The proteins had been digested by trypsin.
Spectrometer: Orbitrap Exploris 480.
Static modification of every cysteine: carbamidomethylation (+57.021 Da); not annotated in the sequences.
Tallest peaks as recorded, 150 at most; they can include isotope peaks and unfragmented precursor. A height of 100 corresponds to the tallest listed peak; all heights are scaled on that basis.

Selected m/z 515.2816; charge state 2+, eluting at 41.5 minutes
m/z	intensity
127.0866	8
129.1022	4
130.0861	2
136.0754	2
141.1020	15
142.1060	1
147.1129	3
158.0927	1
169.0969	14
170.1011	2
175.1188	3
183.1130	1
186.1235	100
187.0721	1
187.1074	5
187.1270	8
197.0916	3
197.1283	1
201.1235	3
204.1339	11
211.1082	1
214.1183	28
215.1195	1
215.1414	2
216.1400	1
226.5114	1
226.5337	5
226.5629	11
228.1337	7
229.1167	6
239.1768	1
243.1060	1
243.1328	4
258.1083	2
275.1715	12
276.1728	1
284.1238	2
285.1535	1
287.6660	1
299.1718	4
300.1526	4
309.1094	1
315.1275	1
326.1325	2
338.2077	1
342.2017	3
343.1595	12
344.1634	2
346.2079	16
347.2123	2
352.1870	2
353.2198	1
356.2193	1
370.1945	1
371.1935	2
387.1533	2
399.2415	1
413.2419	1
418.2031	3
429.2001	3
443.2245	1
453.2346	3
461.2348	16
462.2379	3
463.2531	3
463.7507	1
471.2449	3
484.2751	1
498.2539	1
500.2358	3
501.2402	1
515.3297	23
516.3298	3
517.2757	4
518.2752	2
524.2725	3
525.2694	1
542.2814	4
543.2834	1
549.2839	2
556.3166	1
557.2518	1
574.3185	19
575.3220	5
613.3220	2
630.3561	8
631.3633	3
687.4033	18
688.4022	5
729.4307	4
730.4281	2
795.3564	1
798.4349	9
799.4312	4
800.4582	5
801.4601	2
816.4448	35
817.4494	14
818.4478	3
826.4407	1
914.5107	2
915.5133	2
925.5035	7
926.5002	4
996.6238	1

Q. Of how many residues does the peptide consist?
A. Residues: 10.

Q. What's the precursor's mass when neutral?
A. Result 1028.549 Da; calc: (m/z − 1.00728) × 2.

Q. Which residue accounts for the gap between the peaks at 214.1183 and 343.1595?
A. Observed 129.0412, residue mass 129.0426, matched to glutamate (E).

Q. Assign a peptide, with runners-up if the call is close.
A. NVEIIDAAGK (prob. 0.99)

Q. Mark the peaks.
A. y1-H2O at 129.1022 | y1-NH3 at 130.0861 | y1 at 147.1129 | a2 at 186.1235 | internal DA at 187.0721 | y2-NH3 at 187.1074 | a2 isotope at 187.1270 | b2-NH3 at 197.0916 | internal VE-CO at 201.1235 | y2 at 204.1339 | internal VE-H2O at 211.1082 | b2 at 214.1183 | b2 isotope at 215.1195 | internal VE at 229.1167 | internal EI at 243.1328 | internal DAA at 258.1083 | y3 at 275.1715 | y3 isotope at 276.1728 | y6++ at 287.6660 | internal IDA at 300.1526 | internal DAAG at 315.1275 | b3-NH3 at 326.1325 | internal EII-H2O at 338.2077 | internal VEI at 342.2017 | b3 at 343.1595 | b3 isotope at 344.1634 | y4 at 346.2079 | y4 isotope at 347.2123 | internal EII at 356.2193 | internal IDAA at 371.1935 | internal IIDA at 413.2419 | y5-H2O at 443.2245 | y5 at 461.2348 | y5 isotope at 462.2379 | internal EIID at 471.2449 | y6 at 574.3185 | y6 isotope at 575.3220 | y7 at 687.4033 | y7 isotope at 688.4022 | y8-H2O at 798.4349 | y8-H2O isotope at 799.4312 | y8 at 816.4448 | y8 isotope at 817.4494 | y8 2nd isotope at 818.4478 | y9 at 915.5133
Another precursor seems to contribute: INAVIVGADR/2 at m/z 514.30, with y1 at 175.1188 | b2 at 228.1337 | b3 at 299.1718 | y4 at 418.2031 | y5 at 517.2757 | y6 at 630.3561 | y8 at 800.4582